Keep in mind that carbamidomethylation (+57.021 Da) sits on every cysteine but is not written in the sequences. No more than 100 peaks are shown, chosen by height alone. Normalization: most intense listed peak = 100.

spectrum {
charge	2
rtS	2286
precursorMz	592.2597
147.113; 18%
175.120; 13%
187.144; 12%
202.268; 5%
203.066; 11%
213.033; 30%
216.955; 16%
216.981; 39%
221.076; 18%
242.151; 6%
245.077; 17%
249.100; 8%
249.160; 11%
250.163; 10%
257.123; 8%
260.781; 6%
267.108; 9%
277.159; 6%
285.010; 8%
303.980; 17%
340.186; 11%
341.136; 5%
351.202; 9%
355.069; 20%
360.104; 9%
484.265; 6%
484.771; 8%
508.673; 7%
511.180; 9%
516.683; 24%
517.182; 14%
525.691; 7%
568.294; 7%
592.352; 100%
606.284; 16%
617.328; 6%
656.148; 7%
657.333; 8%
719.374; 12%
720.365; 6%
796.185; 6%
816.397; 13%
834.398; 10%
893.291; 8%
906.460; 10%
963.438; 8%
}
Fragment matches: 221.076 -> y2 +DS; 267.108 -> b2 +EH; 606.284 -> b5 +PEI; 719.374 -> b6 +L; 834.398 -> b7 +D; 963.438 -> b8 +E; 203.066 -> y2-H2O; 249.100 -> b2-H2O; 340.186 -> PEI internal; 360.104 -> DED internal; 568.294 -> PEILD internal
Peptide: EHPEILDEDS 99%
Modifications: none | Molecular formula: C49H74N12O22 | Error: +0.7 ppm | Cleavages seen: 5 of 9 | Source protein: Probable tRNA(His) guanylyltransferase (THG1L, Q05B50) | Protein positions: 289-298 | Organism: Bos taurus | Precursor neutral mass: 1182.505 Da

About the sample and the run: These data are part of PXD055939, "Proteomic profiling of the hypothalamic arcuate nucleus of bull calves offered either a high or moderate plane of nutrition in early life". Biological source: Bos taurus. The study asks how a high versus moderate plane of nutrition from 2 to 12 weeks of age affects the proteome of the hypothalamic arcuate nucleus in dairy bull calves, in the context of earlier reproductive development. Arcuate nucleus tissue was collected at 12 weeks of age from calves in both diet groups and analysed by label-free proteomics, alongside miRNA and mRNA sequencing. Conditions of this sample: material: hypothalamic arcuate nucleus. Peptides were produced with trypsin as the protease. The instrument was Q Exactive HF, and the fragmentation method was HCD.